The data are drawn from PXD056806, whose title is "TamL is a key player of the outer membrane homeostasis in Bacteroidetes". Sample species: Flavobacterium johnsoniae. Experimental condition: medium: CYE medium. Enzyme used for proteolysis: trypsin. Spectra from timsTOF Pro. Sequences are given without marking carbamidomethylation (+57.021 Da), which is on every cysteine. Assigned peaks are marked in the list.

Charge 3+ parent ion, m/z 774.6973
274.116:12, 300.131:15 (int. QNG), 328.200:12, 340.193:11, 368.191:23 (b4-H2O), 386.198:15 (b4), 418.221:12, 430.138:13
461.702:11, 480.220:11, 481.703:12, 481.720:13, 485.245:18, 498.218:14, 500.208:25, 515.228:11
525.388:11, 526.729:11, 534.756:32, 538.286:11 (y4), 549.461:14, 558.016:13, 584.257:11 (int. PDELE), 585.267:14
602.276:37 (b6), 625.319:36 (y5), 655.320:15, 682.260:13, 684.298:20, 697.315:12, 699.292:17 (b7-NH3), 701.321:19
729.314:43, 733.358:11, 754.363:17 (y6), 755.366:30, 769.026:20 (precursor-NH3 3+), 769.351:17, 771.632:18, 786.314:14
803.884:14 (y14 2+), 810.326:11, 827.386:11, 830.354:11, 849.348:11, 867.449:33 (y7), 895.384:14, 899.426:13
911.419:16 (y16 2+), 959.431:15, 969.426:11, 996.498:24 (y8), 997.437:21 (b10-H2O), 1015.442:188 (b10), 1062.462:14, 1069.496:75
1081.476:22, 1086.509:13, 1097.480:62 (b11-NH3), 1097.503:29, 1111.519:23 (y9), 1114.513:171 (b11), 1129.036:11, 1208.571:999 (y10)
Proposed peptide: GQSIDTNQNGVPDELESYLDK
Conf.: 0.99
PTMs: none; Molecular formula: C97H152N26O40; Calculated monoisotopic mass: 2321.0659 Da; Error: +1.8 ppm; Explained intensity: 70%; Cleavages seen: 12 of 20; Neutral mass: 2321.070 Da; Stretches of unproven order: G1-I4, Q8-G10, Y18-K21